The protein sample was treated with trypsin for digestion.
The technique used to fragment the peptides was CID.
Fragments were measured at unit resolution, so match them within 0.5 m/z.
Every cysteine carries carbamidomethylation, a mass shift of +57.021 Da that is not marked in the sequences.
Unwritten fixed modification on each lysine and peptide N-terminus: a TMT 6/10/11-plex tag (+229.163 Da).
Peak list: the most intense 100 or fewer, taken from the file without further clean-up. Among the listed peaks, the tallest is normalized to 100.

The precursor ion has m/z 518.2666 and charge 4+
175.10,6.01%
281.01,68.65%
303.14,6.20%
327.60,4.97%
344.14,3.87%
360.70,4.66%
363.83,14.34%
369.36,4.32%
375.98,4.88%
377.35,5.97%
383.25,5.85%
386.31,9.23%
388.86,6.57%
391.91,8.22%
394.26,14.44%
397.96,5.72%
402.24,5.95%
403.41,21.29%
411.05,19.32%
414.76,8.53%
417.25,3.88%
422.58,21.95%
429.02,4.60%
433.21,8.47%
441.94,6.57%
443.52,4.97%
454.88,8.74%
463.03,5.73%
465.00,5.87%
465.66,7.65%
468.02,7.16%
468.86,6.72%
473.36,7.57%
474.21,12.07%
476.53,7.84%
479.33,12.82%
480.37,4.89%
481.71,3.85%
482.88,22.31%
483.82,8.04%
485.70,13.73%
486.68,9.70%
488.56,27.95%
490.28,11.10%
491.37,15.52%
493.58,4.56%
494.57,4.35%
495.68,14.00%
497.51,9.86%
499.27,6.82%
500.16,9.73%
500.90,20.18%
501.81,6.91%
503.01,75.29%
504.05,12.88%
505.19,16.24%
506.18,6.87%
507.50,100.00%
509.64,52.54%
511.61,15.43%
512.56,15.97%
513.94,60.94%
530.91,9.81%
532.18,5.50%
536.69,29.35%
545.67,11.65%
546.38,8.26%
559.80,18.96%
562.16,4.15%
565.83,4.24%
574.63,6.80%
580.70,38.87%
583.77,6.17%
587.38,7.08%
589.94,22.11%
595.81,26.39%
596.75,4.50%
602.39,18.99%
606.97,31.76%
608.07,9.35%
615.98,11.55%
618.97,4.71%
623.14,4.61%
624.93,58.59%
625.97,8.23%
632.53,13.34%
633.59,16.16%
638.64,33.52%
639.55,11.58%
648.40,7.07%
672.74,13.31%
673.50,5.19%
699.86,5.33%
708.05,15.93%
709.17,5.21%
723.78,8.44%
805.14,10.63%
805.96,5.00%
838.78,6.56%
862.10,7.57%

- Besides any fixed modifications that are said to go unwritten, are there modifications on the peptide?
  Modifications to report: none.

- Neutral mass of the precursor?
  Mass (neutral) 2069.037 Da, computed as (m/z − 1.00728) × 4.

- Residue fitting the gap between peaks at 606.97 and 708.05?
  A residue mass of 101.05, that of threonine (T), matches the observed gap of 101.08.

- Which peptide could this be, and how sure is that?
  {"RPQDRPQTGPTSGCQR": 0.95}

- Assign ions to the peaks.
  463.03 y3, 606.97 y5, 708.05 y6, 805.14 y7, 862.10 y8, 546.38 y10++, 490.28 b6++, 503.01 y4-NH3, 422.58 b9+++ or y8-H2O++, 589.94 y5-NH3 or b14+++, 672.74 y12++ or b10-H2O++, 513.94 precursor-H2O++++, 504.05 y4-NH3 isotope, 608.07 y5 isotope, 805.96 y7 isotope

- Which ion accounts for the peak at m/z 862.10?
  You are looking at y8 at m/z 862.10, which corresponds to the last 8 residues (GPTSGCQR), charge 1+.

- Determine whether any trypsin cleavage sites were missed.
  None were missed.